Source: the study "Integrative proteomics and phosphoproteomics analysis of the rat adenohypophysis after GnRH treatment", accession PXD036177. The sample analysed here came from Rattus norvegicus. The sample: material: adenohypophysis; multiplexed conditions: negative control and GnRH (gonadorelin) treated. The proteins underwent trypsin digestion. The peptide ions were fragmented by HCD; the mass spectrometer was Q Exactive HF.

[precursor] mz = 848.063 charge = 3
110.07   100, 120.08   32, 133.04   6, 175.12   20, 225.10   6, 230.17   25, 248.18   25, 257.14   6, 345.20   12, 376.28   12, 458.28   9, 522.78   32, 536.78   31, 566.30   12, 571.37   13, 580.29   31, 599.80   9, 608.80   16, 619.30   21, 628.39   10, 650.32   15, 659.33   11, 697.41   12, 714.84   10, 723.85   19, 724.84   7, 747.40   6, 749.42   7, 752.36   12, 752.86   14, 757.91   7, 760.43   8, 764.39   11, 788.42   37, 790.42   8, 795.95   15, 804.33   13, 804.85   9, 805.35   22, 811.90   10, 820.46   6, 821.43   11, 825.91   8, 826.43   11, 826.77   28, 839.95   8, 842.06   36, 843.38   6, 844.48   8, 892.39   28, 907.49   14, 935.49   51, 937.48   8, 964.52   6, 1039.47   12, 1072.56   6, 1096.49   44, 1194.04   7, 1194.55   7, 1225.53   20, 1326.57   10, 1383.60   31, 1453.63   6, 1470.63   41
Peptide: [+229.1629]-DLLGC[+57.0215]FHSGTEGFSGEGC[+57.0215]QVR, probability 0.99
Modifications: a TMT 6/10/11-plex tag on the N-terminus, carbamidomethylation on C5 and carbamidomethylation on C18; Elemental formula: C104[13C]4H165N30[15N]O36S2; Calculated monoisotopic mass: 2541.1579 Da; Bond coverage: 15 of 20; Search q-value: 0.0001; Order taken from the database: S14-E16, G17-V20
Fragment assignments: 110.07 (imm(H)), 935.49 (b(6)), 1096.49 (y(10)), 1470.63 (y(14)), 788.42 (b(5)), 842.06 (parent-H2O^3), 120.08 (imm(F)), 536.78 (b(7)^2), 1383.60 (y(13)), 580.29 (b(8)^2), 892.39 (y(8)), 230.17 (tag ion), 619.30 (y(5)), 1225.53 (y(11)), 175.12 (y(1)), 723.85 (b(11)^2), 608.80 (b(9)^2), 650.32 (b(10)-H2O^2), 752.86 (b(12)^2 isotope), 907.49 (a(6)), 571.37 (b(3)), 752.36 (b(12)^2), 1039.47 (y(9)), 345.20 (b(1)), 659.33 (b(10)^2), 1326.57 (y(12)), 628.39 (b(4)), 714.84 (b(11)-H2O^2), 599.80 (b(9)-H2O^2), 458.28 (b(2)), 760.43 (a(5)), 225.10 (internal HS), 133.04 (imm(C(cam))), 1072.56 (b(7))